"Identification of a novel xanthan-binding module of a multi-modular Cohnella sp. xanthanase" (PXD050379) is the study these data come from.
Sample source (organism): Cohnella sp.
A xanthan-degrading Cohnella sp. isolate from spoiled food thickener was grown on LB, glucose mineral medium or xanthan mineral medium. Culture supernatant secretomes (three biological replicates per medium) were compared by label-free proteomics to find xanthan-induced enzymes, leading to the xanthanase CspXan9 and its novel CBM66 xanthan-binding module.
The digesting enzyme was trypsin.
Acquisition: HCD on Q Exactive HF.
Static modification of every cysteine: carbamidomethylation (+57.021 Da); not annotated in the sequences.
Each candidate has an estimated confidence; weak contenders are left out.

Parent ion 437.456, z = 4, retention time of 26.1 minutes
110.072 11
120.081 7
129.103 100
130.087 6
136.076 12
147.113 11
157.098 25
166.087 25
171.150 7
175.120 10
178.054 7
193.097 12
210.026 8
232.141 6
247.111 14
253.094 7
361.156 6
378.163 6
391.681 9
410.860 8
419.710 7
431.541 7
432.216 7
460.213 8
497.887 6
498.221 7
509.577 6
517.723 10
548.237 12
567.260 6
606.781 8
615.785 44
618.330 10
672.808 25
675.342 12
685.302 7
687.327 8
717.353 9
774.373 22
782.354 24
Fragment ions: 175.12 is y1 +R, 232.14 is y2 +G, 685.30 is y7, 782.35 is y8 +P, 391.68 is y8 2+, 460.21 is y9 2+ +H, 517.72 is y10 2+ +D, 567.26 is y11 2+ +V, 615.79 is y12 2+ +P, 410.86 is y12 3+, 672.81 is y13 2+ +N, 497.89 is y14 3+ +M[+15.9949], 157.10 is b2 +GV, 606.78 is y12-H2O 2+, 129.10 is a2, 247.11 is internal-VM[+15.9949], 253.09 is internal-DH, 361.16 is internal-VM[+15.9949]N, 110.07 is imm H, 498.22 is y14 3+ 13C
Leading candidate: GVVM[+15.9949]NPVDHPH[+15.9949]GGGEGR
Estimated confidence: 0.40
Also possible: another sequence or form (0.60)
Neutral mass: 1745.795 Da